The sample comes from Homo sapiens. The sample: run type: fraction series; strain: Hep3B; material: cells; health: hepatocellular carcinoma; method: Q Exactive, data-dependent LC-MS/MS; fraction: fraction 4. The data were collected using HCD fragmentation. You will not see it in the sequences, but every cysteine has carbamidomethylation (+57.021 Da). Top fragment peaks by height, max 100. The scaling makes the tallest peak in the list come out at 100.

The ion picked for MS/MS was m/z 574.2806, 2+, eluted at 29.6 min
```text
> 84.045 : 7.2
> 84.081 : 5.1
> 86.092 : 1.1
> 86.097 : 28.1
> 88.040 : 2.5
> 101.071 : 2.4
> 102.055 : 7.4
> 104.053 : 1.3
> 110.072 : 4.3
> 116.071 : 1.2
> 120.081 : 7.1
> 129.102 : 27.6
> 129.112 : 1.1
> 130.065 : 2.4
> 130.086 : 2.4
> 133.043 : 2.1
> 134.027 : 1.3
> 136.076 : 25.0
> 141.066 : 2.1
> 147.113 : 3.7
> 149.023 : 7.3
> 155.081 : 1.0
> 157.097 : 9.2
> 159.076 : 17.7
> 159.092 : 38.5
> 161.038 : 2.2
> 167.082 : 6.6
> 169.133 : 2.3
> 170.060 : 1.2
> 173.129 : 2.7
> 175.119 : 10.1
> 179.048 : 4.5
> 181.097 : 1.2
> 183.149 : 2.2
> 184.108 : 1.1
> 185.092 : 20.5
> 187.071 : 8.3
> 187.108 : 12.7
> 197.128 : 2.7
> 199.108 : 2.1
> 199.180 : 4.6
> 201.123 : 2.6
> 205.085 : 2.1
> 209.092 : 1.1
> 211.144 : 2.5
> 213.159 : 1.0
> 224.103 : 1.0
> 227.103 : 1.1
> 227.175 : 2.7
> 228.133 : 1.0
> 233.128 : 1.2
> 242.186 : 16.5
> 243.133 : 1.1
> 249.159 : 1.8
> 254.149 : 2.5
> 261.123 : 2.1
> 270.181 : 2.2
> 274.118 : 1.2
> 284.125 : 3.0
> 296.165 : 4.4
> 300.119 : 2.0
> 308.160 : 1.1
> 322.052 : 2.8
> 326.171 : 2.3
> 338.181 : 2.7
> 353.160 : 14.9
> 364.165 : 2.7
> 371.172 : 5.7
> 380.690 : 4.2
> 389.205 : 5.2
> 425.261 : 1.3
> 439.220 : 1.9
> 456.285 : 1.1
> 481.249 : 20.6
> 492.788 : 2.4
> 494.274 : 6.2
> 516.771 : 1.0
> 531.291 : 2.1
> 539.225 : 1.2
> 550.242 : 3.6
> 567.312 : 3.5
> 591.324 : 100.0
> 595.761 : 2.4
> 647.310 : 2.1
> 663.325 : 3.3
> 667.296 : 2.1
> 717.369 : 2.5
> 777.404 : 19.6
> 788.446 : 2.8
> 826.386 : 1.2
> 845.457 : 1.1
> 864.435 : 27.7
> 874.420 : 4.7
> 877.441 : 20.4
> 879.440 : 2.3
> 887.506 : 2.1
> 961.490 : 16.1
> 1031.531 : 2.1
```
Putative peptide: DAPSWPGVYR - 0.99
Modifications: none
Molecular formula: C53H74N14O15
Monoisotopic mass: 1146.5458 Da
Mass error: +0.7 ppm
Matched intensity: 63%
Cleavages seen: 8 of 9
Species: Homo sapiens
Observed mass: 1146.547 Da
Order not fixed by the main ion series: G7-V8
Interpreted peaks: 591.324 = y5+ | 159.092 = W immonium | 864.435 = y7+ | 129.102 = internal GV-CO | 136.076 = Y immonium | 481.249 = y8++ | 185.092 = internal PS | 777.404 = y6+ | 159.076 = a2+ | 961.490 = y8+ | 353.160 = internal PSW-H2O | 175.119 = y1+ | 157.097 = internal GV | 187.071 = b2+ | 167.082 = internal PS-H2O | 494.274 = y4+ | 371.172 = internal PSW | 389.205 = y6++ | 296.165 = y5++ | 380.690 = y6-NH3++ | 284.125 = b3+ | 338.181 = y2+ | 88.040 = a1+ | 254.149 = internal PGV | 539.225 = b5-H2O+ | 274.118 = internal SW | 129.112 = R immonium | 516.771 = y9++ | 155.081 = internal PG